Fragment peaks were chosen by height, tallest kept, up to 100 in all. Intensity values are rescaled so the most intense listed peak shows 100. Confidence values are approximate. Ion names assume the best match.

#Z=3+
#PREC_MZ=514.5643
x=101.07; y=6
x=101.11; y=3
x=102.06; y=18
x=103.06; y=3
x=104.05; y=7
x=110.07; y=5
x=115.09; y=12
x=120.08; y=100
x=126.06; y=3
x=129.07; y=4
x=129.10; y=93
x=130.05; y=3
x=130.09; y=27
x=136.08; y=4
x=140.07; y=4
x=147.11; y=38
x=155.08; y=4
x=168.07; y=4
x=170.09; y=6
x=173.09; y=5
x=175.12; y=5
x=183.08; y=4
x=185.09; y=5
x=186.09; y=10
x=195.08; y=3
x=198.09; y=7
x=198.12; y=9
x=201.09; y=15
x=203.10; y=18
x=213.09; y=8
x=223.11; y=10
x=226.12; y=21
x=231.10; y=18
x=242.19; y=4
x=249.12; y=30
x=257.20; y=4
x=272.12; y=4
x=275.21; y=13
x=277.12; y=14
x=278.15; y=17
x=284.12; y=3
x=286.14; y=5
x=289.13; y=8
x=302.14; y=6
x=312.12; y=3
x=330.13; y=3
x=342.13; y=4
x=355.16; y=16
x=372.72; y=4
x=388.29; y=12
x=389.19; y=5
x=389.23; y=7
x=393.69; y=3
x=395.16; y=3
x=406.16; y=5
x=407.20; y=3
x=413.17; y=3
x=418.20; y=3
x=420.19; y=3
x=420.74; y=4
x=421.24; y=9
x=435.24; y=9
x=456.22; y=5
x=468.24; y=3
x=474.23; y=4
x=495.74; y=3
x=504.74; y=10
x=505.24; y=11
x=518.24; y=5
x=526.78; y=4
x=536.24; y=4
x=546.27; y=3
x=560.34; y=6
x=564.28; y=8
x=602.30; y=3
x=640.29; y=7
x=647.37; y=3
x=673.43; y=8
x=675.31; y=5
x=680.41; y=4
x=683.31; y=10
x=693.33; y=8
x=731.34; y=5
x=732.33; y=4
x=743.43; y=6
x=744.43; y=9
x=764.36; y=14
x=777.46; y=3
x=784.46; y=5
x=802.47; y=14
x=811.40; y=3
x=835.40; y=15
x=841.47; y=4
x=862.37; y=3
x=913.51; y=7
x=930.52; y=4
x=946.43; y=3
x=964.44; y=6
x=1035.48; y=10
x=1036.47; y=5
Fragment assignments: 147.11 = y1 +K, 275.21 = y2 +K, 435.24 = y3 +C[Carbamidomethyl], 564.28 = y4 +E, 693.33 = y5 +E, 764.36 = y6 +A, 835.40 = y7 +A, 418.20 = y7^2, 964.44 = y8 +E, 1035.48 = y9 +A, 518.24 = y9^2, 277.12 = b2 +FE, 129.10 = y1-18, 130.09 = y1-17, 257.20 = y2-18, 546.27 = y4-18, 675.31 = y5-18, 946.43 = y8-18, 249.12 = a2, 272.12 = internal-AEA, 284.12 = internal-TEA-18, 302.14 = internal-TEA, 312.12 = internal-EAE-18, 330.13 = internal-EAE, 101.11 = imm. K, 102.06 = imm. E, 120.08 = imm. F
Shortlist:
#1 FETEAEAAEEC[Carbamidomethyl]KK [confident, 99%]
Share of listed intensity explained: 49% | Protein: Obg-like ATPase 1 (NCU02044, Q7SF34) | Protein positions: 275-287 | Protein's organism: Neurospora crassa | Measured neutral mass: 1540.671 Da

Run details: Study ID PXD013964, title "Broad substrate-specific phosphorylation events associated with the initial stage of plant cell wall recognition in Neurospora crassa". The sample was obtained from Neurospora crassa. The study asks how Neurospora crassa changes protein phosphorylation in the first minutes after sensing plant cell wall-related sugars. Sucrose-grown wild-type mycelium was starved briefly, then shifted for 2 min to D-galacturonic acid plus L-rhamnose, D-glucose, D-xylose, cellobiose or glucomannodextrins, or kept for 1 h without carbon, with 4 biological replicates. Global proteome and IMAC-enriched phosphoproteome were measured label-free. Experimental condition: strain: FGSC 2489; genotype: wild type; medium: Vogel's salts, pre-grown on 2% sucrose; treatment: D-xylose; dose: 2 mM; time: 2 minute. Cleavage enzyme: trypsin. Data were collected on Q Exactive.